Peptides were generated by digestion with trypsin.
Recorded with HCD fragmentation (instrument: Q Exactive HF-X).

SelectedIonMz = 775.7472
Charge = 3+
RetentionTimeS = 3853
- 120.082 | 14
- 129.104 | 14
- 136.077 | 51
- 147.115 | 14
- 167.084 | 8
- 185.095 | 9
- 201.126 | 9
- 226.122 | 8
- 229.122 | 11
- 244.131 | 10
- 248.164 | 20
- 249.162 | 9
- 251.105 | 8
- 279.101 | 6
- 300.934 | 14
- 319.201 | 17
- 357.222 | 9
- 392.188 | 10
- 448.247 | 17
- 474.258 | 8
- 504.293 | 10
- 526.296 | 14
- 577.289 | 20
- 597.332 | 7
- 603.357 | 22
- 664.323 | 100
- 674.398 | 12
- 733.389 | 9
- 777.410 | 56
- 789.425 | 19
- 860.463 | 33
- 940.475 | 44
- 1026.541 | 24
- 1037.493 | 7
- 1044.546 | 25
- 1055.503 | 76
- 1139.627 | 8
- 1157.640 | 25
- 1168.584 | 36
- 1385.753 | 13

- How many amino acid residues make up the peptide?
  The peptide has 21 residues.

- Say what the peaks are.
  147.115  y1 +K
248.164  y2 +T
319.201  y3 +A
448.247  y4 +E
577.289  y5 +E
664.323  y6 +S
777.410  y7 +L
940.475  y8 +Y
1055.503  y9 +D
1168.584  y10 +L
733.389  y13^2 +PSI
244.131  b2 +DK
357.222  b3 +I
504.293  b4 +F
603.357  b5 +V
674.398  b6 +A
789.425  b7 +D
860.463  b8 +A
1044.546  b10 +PS
1157.640  b11 +I
1385.753  b13 +LD
129.104  y1-H2O
1037.493  y9-H2O
226.122  b2-H2O
1026.541  b10-H2O
1139.627  b11-H2O
167.084  int. PS-H2O
185.095  int. PS
201.126  int. SI
229.122  int. LD
251.105  int. DY-CO
279.101  int. DY
392.188  int. LDY
526.296  int. PSILD
120.082  imm F
136.077  imm Y

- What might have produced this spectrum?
  1. DKIFVADAPSILDYLSEEATK: very strong, 99%